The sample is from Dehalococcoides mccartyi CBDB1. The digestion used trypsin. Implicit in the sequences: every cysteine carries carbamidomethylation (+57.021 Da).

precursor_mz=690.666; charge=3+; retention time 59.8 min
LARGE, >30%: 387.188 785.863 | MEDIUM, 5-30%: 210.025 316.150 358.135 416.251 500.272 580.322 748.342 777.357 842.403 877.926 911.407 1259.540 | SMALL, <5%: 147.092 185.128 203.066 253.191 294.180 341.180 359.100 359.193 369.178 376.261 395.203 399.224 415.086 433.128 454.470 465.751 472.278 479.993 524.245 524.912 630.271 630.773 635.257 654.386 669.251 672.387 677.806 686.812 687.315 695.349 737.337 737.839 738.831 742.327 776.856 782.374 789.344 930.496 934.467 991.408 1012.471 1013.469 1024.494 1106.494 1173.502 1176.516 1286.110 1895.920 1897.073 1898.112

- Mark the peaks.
  395.203: y3; 580.322: y5; 695.349: y6; 782.374: y7; 1012.471: y9; 1259.540: y11; 630.271: y11++; 686.812: y12++; 737.337: y13++; 785.863: y14++; 842.403: y15++; 877.926: y16++; 934.467: y17++; 203.066: b2; 316.150: b3; 387.188: b4; 500.272: b5; 677.806: y12-H2O++; 776.856: y14-H2O++; 777.357: y14-NH3++; 369.178: b4-H2O; 359.193: a4; 472.278: a5; 185.128: int. LA; 399.224: int. PTIS; 630.773: y11++ 13C; 687.315: y12++ 13C

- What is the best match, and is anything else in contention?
  SDLAIPTISCTESDGKYGR
Reliability: almost certain, 99%

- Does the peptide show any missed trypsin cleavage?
  1 missed, following K16.

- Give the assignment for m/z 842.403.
  The peak at m/z 842.403 is assigned to y15++, which represents the last 15 residues (IPTISCTESDGKYGR), charge 2+.